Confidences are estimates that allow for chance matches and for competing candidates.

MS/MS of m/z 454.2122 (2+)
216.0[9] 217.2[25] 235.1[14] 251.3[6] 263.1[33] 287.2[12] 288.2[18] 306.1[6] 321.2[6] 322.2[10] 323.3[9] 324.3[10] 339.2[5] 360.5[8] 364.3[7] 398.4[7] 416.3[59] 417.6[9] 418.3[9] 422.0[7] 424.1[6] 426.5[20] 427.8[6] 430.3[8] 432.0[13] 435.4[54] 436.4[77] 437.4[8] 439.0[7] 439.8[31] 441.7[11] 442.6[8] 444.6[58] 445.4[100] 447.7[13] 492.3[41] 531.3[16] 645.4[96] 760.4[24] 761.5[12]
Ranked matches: {"FDNDPTAK": "secure"}
Modified residues: none | Calculated monoisotopic mass: 906.4083 Da | Bonds covered: 4 of 7 | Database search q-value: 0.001 | Source protein: 3-isopropylmalate dehydrogenase (leuB, Q8A6M0) | Position in protein: 79-86 | Protein's organism: Bacteroides thetaiotaomicron | Precursor neutral mass: 906.410 Da
Peak labels:
* 235.1 = a2
* 263.1 = b2
* 398.4 = y4-H2O
* 416.3 = y4
* 445.4 = parent-H2O 2+
* 492.3 = b4
* 531.3 = y5
* 645.4 = y6
* 760.4 = y7
* 761.5 = y7 isotope

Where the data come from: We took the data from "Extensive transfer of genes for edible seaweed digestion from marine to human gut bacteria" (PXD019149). organism=Bacteroides thetaiotaomicron. The sample: strain: 3731. Protein cleavage by trypsin. What were the spectra measured on? LTQ Orbitrap Classic. The fragment scans are low resolution (about ±0.5 m/z).